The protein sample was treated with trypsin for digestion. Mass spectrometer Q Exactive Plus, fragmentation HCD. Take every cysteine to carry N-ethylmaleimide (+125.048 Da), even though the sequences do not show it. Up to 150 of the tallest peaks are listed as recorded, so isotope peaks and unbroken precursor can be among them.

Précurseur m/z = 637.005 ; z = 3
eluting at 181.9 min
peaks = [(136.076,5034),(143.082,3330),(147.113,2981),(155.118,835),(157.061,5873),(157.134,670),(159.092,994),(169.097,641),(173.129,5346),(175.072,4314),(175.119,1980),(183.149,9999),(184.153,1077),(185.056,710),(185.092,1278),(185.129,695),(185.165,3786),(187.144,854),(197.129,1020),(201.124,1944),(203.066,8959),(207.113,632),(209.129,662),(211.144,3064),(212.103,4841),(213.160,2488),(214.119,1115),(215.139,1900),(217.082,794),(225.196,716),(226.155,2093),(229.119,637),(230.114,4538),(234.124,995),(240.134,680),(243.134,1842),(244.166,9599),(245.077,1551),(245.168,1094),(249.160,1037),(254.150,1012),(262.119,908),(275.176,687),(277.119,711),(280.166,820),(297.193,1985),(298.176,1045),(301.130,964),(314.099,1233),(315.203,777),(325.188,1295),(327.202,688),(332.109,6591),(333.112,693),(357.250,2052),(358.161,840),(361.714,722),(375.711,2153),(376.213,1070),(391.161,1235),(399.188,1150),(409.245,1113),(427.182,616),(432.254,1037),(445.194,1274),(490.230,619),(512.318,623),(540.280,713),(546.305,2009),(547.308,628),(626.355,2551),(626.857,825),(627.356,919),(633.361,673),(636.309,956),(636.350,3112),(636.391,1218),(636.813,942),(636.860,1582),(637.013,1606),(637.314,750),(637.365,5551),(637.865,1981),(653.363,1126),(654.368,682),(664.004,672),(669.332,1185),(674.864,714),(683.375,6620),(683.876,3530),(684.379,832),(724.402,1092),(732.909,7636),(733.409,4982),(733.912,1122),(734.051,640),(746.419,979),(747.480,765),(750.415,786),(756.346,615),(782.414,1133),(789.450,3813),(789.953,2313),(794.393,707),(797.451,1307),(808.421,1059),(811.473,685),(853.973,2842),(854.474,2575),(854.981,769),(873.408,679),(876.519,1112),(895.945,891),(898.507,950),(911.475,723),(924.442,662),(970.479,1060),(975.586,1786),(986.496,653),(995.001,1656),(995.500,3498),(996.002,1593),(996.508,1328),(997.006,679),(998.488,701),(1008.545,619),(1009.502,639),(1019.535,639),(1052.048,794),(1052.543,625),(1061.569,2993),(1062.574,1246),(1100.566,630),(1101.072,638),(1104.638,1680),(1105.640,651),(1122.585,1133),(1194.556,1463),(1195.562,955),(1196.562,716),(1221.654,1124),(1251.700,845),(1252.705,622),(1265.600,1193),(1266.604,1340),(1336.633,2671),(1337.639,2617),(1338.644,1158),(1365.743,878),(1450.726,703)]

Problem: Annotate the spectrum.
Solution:
m/z 147.113: y1
m/z 244.166: y2
m/z 357.250: y3
m/z 747.480: y6
m/z 876.519: y7
m/z 975.586: y8
m/z 1104.638: y9
m/z 1251.700: y10
m/z 626.355: y10²⁺
m/z 1365.743: y11
m/z 683.375: y11²⁺
m/z 732.909: y12²⁺
m/z 789.450: y13²⁺
m/z 853.973: y14²⁺
m/z 203.066: b2
m/z 332.109: b3
m/z 445.194: b4
m/z 226.155: y2-H2O
m/z 674.864: y11-NH3²⁺
m/z 724.402: y12-NH3²⁺
m/z 185.056: b2-H2O
m/z 314.099: b3-H2O
m/z 427.182: b4-H2O
m/z 175.072: a2
m/z 327.202: internal LVN
m/z 358.161: internal DEL
m/z 391.161: internal NFE
m/z 490.230: internal VNFE
m/z 136.076: immonium Y
m/z 245.168: y2 13C
m/z 333.112: b3 13C
m/z 626.857: y10²⁺ 13C
m/z 627.356: y10²⁺ 13C2
m/z 683.876: y11²⁺ 13C
m/z 684.379: y11²⁺ 13C2
m/z 733.409: y12²⁺ 13C
m/z 733.912: y12²⁺ 13C2
m/z 789.953: y13²⁺ 13C
m/z 854.474: y14²⁺ 13C
m/z 854.981: y14²⁺ 13C2
m/z 1105.640: y9 13C
m/z 1252.705: y10 13C

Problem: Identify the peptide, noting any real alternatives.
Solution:
#1 SDELVNFEVEKYVLPK 99%

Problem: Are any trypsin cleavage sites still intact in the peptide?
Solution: Uncut after K11; total 1.

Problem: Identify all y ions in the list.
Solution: y1, y2, y3, y6, y7, y8, y9, y10, y11, y12, y13 and y14.

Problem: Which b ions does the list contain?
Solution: b2, b3 and b4.

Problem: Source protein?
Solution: TEP1-F (Tep4, M9PDR0), residues 232 to 247 (not unique: other genes encoding it, 1).